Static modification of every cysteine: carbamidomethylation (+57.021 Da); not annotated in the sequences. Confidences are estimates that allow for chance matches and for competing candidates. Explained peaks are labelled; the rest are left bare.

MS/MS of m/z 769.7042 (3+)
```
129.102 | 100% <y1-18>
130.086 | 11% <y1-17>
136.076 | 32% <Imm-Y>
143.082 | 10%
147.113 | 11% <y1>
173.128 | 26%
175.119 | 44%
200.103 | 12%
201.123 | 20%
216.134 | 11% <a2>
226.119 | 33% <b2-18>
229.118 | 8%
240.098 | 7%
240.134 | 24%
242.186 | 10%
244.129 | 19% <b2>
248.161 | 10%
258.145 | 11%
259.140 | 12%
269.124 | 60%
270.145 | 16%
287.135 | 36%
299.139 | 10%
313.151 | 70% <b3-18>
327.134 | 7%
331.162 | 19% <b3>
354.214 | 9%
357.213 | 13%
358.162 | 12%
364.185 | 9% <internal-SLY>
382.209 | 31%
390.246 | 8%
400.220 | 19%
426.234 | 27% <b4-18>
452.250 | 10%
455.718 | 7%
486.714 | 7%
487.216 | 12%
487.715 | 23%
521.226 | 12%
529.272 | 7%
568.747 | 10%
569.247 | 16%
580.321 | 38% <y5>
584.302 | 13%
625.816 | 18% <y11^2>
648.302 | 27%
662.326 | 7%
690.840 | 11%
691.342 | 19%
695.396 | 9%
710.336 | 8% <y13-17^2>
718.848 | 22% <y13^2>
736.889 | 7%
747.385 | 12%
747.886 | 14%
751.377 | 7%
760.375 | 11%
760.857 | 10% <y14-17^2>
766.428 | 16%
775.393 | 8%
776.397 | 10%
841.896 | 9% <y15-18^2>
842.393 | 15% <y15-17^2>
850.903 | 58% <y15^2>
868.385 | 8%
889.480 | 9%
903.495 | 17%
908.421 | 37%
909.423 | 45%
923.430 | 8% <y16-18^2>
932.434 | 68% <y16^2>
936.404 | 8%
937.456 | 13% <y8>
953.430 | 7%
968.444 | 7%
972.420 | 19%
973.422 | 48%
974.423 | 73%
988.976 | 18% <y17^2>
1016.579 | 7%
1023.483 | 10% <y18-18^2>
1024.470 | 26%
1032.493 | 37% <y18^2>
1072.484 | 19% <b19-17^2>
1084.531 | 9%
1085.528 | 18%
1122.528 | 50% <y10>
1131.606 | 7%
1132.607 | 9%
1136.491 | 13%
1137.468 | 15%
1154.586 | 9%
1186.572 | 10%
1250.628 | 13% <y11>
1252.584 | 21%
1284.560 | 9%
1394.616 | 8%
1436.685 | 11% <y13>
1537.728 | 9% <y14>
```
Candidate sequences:
1. [Carbamyl]-SISLYYTGEKGQNQDYRGGK (0.99)
Modifications: carbamylation on the N-terminus | Formula: C99H151N29O35 | Error: -0.9 ppm | Share of listed intensity explained: 41% | From protein: Nucleolin (NCL, P19338) | Position in protein: 458-477 | Measured neutral mass: 2306.091 Da | Stretches of unproven order: S1-I2, G8-E9, G11-Q12, N13-D15, Y16-G19

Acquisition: The biological material was derived from Homo sapiens. Conditions of this sample: clinical group: histologically normal; time: adult; material: natural killer cells; extract: basic reversed-phase peptide fractionation; method: basic reversed-phase fractionation, LTQ Orbitrap Elite; fraction: 13. Enzyme used for proteolysis: trypsin. Fragmentation used: HCD.